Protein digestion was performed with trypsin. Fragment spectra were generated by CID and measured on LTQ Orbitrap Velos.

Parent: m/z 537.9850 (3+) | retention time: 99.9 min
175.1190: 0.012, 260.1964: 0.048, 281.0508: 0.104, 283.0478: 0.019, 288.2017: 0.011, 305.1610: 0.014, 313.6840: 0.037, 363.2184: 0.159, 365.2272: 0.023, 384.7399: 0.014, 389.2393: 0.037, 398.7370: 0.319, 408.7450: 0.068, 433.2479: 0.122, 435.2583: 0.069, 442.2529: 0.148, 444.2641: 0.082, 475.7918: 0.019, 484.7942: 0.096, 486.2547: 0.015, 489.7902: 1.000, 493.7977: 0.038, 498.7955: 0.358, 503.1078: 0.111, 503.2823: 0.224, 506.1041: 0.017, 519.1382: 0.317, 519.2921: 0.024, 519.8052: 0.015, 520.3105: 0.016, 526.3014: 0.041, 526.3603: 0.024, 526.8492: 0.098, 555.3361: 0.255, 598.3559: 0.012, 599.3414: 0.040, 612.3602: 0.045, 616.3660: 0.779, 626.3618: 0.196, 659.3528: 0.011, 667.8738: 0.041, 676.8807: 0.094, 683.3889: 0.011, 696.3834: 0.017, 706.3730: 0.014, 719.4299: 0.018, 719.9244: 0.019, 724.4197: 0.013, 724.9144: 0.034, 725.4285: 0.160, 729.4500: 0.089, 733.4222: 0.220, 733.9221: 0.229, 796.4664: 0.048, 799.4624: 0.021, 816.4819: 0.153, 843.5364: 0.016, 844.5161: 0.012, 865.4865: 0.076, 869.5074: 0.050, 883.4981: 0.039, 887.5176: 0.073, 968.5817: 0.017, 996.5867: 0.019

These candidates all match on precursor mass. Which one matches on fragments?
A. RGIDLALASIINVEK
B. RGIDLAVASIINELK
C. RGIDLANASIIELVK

B. Matched b and y ions stand at 4 for A, 25 for B and 4 for C.

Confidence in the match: firm
Assigned peaks:
| m/z | ion |
|---|---|
| 260.1964 | y_2 |
| 313.6840 | b_6 2+ |
| 363.2184 | b_7 2+ |
| 365.2272 | y_6 2+ |
| 389.2393 | y_3 |
| 398.7370 | b_8 2+ |
| 408.7450 | y_7 2+ |
| 433.2479 | b_9-H2O 2+ |
| 435.2583 | y_8-H2O 2+ |
| 442.2529 | b_9 2+ |
| 444.2641 | y_8 2+ |
| 484.7942 | y_9-H2O 2+ |
| 486.2547 | y_4-NH3 |
| 489.7902 | b_10-H2O 2+ |
| 493.7977 | y_9 2+ |
| 498.7955 | b_10 2+ |
| 503.2823 | y_4 |
| 520.3105 | y_10-H2O 2+ |
| 555.3361 | b_11 2+ |
| 598.3559 | y_5-H2O |
| 599.3414 | y_5-NH3 |
| 612.3602 | b_12 2+ |
| 616.3660 | y_5 |
| 626.3618 | b_6 |
| 667.8738 | b_13-H2O 2+ |
| 676.8807 | b_13 2+ |
| 724.4197 | b_14-H2O 2+ |
| 724.9144 | b_14-NH3 2+ |
| 725.4285 | b_7 |
| 729.4500 | y_6 |
| 733.4222 | b_14 2+ |
| 733.9221 | b_14 2+ isotope |
| 796.4664 | b_8 |
| 799.4624 | y_7-NH3 |
| 816.4819 | y_7 |
| 865.4865 | b_9-H2O |
| 869.5074 | y_8-H2O |
| 883.4981 | b_9 |
| 887.5176 | y_8 |
| 968.5817 | y_9-H2O |
| 996.5867 | b_10 |